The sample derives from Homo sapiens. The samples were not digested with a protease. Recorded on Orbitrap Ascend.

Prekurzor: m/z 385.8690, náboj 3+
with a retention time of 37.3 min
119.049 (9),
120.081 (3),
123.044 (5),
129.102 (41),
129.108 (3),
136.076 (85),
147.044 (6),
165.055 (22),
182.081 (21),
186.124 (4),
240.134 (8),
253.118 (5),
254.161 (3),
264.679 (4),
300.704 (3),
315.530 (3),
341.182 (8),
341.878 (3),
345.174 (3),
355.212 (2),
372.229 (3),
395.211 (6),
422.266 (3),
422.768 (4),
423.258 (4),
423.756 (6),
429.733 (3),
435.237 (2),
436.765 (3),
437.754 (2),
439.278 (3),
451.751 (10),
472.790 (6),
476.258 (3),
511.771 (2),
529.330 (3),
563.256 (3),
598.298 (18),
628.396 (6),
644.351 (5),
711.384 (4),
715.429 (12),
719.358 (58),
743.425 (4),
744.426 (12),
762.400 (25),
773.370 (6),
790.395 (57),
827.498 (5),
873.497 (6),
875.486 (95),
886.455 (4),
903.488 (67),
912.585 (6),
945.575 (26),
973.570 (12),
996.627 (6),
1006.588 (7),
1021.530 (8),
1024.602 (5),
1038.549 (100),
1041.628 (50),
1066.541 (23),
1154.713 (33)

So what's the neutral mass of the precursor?
Neutral mass: 1154.585 Da; formula: (m/z − 1.00728) × 3.

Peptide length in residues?
Its length is 9 residues.

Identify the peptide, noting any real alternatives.
  NRYERAIYA (98%)

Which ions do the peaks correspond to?
1038.549: a8, 136.076: Y immonium, 719.358: b5, 790.395: b6, 762.400: a6, 1066.541: b8, 773.370: b6-NH3, 253.118: y2, 886.455: b7-NH3, 563.256: b4

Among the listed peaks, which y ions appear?
y2.

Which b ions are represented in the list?
b4, b5, b6 and b8.

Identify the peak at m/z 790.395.
The annotation at m/z 790.395 is b6, which stands for the first 6 residues (NRYERA), charge 1+.